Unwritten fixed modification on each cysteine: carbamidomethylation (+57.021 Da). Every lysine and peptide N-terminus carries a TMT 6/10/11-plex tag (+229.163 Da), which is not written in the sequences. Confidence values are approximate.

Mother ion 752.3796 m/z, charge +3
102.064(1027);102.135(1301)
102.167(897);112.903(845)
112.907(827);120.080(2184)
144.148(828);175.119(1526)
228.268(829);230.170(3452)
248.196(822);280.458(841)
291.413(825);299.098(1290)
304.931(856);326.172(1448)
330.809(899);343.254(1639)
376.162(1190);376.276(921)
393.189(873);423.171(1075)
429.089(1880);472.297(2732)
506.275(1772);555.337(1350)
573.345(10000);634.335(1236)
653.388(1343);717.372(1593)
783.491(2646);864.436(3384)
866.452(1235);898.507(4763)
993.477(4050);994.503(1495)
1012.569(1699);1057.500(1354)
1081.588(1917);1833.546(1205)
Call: LETPLDNSVEFM[+15.9949]QIW[+31.9898]R (prob. 90%)
Chemical formula: C97[13C]4H156N23[15N]O32S; Mass error: +1.2 ppm; Intensity explained: 70%; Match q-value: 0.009; Protein match: Secretagogin (Scgn, Q6R556); Residues: 100-115; Order taken from the database: P4-L5, S8-M12
Assigned peaks:
| m/z | ion |
|---|---|
| 573.345 | b3 |
| 898.507 | b6 |
| 993.477 | y7-CH4SO |
| 230.170 | tag ion |
| 864.436 | y6-CH4SO |
| 472.297 | b2 |
| 783.491 | b5 |
| 120.080 | immonium F |
| 1081.588 | b8-H2O |
| 506.275 | y3 |
| 1012.569 | b7 |
| 343.254 | b1 |
| 717.372 | y5-CH4SO |
| 175.119 | y1 |
| 326.172 | PLD internal |
| 555.337 | b3-H2O |
| 634.335 | y4 |
| 376.162 | y2-NH3 |
| 423.171 | FM[+15.9949]Q internal |
| 393.189 | y2 |

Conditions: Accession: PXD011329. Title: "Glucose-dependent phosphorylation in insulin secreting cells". The sample was taken from Rattus norvegicus. Sample details: strain: INS-1E; material: cell lysate; medium: Krebs-Ringer bicarbonate HEPES buffer; multiplexed conditions: high glucose 16.7 mM and low glucose 2.5 mM at 5, 30 and 60 min. Protein digestion was performed with trypsin. Data were collected on LTQ Orbitrap Elite.